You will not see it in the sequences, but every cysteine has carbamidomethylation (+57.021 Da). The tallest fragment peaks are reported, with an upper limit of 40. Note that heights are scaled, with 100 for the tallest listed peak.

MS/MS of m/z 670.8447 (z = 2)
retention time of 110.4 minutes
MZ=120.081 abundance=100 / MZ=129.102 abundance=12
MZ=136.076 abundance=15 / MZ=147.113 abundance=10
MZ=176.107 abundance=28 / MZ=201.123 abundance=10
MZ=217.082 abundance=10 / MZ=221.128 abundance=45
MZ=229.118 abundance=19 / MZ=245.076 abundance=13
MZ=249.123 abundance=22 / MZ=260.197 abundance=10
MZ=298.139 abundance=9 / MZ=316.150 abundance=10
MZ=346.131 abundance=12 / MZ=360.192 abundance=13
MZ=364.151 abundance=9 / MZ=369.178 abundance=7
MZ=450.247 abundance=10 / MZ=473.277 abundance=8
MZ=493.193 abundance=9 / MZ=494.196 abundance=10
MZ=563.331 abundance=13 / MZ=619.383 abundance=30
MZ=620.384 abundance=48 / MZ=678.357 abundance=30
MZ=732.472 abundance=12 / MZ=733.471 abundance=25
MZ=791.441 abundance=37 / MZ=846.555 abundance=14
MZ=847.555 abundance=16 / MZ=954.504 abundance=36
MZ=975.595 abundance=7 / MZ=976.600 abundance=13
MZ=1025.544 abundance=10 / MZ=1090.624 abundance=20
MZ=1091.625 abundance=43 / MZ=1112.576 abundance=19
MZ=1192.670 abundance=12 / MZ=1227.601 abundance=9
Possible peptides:
- LDSAYLDIAGFR, 80%
- LDSAYIDIAGFR, 20%
Assignments under the best match: 120.081 = imm. F, 136.076 = imm. Y, 201.123 = a2, 229.118 = b2, 298.139 = b3-H2O, 316.150 = b3, 369.178 = b4-H2O, 450.247 = y4, 563.331 = y5, 678.357 = y6, 791.441 = y7, 954.504 = y8, 1025.544 = y9, 1112.576 = y10, 1227.601 = y11

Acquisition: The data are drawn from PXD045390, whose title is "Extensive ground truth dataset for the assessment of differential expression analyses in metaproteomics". The digest was prepared with trypsin. The mass spectrometer used was Orbitrap Exploris 480, with HCD as the fragmentation method.